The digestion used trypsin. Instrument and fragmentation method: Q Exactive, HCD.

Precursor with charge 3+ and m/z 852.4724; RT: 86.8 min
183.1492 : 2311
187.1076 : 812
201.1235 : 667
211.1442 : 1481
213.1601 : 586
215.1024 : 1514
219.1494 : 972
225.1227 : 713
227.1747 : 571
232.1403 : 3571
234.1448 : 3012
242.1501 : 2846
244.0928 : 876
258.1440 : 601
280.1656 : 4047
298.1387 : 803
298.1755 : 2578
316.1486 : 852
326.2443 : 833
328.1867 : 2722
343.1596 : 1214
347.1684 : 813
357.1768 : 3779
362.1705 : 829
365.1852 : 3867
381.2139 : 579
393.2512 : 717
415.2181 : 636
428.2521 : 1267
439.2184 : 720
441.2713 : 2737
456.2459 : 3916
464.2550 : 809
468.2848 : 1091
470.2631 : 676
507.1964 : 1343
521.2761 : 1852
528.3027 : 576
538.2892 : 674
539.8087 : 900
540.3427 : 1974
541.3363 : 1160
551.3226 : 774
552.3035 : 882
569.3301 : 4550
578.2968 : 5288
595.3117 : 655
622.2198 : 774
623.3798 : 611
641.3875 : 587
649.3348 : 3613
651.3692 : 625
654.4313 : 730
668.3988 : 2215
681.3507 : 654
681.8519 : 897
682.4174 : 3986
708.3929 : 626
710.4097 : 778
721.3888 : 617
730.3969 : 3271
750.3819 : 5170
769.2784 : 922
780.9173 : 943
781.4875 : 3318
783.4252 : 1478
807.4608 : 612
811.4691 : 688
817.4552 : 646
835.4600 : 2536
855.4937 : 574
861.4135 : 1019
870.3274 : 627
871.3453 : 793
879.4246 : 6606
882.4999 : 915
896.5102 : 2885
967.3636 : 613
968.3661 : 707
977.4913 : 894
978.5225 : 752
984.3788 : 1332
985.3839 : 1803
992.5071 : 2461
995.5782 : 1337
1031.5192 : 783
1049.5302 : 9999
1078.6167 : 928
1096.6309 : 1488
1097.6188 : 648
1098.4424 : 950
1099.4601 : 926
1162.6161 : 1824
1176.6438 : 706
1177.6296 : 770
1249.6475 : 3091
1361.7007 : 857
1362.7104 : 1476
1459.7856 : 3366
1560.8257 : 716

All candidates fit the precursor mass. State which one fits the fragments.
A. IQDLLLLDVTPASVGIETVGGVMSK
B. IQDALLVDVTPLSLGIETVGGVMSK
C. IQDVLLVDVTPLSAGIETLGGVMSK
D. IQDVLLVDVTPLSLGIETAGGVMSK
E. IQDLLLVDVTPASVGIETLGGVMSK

D = IQDVLLVDVTPLSLGIETAGGVMSK.

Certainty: very high
Interpreted peaks: {"PL-28 internal": 183.1492, "DV-28 internal": 187.1076, "VT internal": 201.1235, "PL internal": 211.1442, "VL internal": 213.1601, "DV internal": 215.1024, "b2-17": 225.1227, "LL internal": 227.1747, "y2": 234.1448, "b2": 242.1501, "QD internal": 244.0928, "SLG internal": 258.1440, "VTP-18 internal": 280.1656, "DVT-18 internal": 298.1387, "VTP internal": 298.1755, "DVT internal": 316.1486, "VLL internal": 326.2443, "DVL internal": 328.1867, "QDV internal": 343.1596, "b3": 357.1768, "y3": 365.1852, "VDVT internal": 415.2181, "a4": 428.2521, "b4-17": 439.2184, "DVLL internal": 441.2713, "b4": 456.2459, "y4": 464.2550, "PLSLG internal": 468.2848, "y5": 521.2761, "a5": 541.3363, "b5-18": 551.3226, "b5-17": 552.3035, "b5": 569.3301, "y6": 578.2968, "y7": 649.3348, "b6": 682.4174, "y15-18^2+": 721.3888, "y15^2+": 730.3969, "y8": 750.3819, "y16^2+": 780.9173, "b7": 781.4875, "y9-18": 861.4135, "y9": 879.4246, "b8": 896.5102, "y10": 992.5071, "b9": 995.5782, "y11-18": 1031.5192, "y11": 1049.5302, "b10-18": 1078.6167, "b10": 1096.6309, "y12": 1162.6161, "b11-17": 1176.6438, "y13": 1249.6475, "y15": 1459.7856, "y16": 1560.8257}